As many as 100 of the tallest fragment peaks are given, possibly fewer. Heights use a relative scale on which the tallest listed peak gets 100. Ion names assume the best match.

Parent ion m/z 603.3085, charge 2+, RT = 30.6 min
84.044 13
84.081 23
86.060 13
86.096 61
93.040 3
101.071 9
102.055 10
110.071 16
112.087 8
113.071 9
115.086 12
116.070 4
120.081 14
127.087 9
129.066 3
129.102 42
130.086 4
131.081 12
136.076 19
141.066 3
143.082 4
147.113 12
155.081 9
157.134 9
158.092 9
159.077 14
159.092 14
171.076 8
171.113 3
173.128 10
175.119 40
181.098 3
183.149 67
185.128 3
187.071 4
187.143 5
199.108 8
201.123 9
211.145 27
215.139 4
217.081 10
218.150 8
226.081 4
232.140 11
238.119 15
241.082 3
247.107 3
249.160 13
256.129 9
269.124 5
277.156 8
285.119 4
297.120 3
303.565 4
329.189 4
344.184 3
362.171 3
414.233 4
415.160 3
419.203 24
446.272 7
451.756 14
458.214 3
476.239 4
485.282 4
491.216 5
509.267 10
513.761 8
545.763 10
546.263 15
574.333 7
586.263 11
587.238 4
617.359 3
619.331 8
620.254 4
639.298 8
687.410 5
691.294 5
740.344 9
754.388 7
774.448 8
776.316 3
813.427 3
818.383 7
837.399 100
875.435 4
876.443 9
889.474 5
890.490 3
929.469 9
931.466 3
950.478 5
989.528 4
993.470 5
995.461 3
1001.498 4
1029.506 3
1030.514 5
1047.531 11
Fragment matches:
837.399  y7
86.096  L/I immonium
129.102  y1-H2O
419.203  y7(2+)
84.081  K-NH3 immonium
136.076  Y immonium
238.119  b3-H2O
159.077  b2
84.044  E-H2O immonium
147.113  y1
131.081  a2
1047.531  y9
102.055  E immonium
740.344  y6
201.123  y2-NH3
256.129  b3
218.150  y2
639.298  y5
1030.514  y9-NH3
491.216  PTYE internal
950.478  y8
691.294  PTYEEA internal
130.086  y1-NH3
620.254  PTYEE internal
476.239  y4
141.066  b2-H2O
362.171  PTY internal
Assignment: GTPLPTYEEAK 0.99
Modifications: none
Formula: C54H84N12O19
Calculated mass: 1204.5976 Da
Mass error: +4.0 ppm
Share of listed intensity explained: 42%
Bond coverage: 8 of 10
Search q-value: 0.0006
Protein: Serine protease 23 (PRSS23, O95084)
Location: 72-82
Taxon: Homo sapiens
Measured neutral mass: 1204.602 Da
Residues the ladder does not order: G1-T2

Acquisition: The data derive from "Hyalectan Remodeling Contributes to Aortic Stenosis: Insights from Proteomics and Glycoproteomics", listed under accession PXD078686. The analysed material came from Homo sapiens. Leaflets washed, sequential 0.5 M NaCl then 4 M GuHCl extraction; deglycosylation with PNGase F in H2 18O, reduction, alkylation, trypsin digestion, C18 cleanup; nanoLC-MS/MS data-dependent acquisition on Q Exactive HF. Recorded for this sample: material: aortic valve leaflet; extract: 4 M guanidine hydrochloride extract (core matrisome), deglycosylated. Digestion enzyme: trypsin. The instrument was Q Exactive HF, and the fragmentation method was HCD.